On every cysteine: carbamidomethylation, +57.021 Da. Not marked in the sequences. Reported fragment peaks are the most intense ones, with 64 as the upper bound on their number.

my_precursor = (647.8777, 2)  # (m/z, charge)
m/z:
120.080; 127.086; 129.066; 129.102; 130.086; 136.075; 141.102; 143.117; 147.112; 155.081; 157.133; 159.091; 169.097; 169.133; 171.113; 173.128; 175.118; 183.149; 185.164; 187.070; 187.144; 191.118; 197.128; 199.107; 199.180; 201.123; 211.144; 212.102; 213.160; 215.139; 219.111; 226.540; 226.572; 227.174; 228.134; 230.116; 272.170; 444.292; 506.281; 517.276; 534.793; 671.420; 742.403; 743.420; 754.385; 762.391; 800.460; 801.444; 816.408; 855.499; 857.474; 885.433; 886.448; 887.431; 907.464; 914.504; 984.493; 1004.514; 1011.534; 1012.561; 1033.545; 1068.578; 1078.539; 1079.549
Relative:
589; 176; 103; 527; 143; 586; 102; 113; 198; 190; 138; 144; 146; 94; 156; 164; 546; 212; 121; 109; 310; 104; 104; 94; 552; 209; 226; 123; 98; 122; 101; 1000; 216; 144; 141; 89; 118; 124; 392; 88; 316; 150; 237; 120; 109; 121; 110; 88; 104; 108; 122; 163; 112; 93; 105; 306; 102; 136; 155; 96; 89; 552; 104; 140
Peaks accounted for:
- y1, 175.118
- y4, 444.292
- y6, 671.420
- y7, 800.460
- y8, 857.474
- y9, 914.504
- y10++, 506.281
- y11, 1068.578
- y11++, 534.793
- b2, 227.174
- a2, 199.180
- internal GPG, 212.102
What it could be:
  LIGPGGEQVGIVR (0.99)
PTMs: none
Chemical formula: C57H99N17O17
Theoretical neutral mass: 1293.7405 Da
Precursor mass error: +0.3 ppm
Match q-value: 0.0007

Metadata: Proteins recovered from the wall material of a royal tomb were analysed by metaproteomics, without prior assumptions, to identify proteins and their taxonomic origins and so reconstruct the materials used in consecration rituals. One wall sample was prepared with short or long SDS-PAGE migration, with or without cysteine-modifying reagents. Experimental condition: material: tomb wall material. Digestion: trypsin. The mass spectrometer was Orbitrap Exploris 480.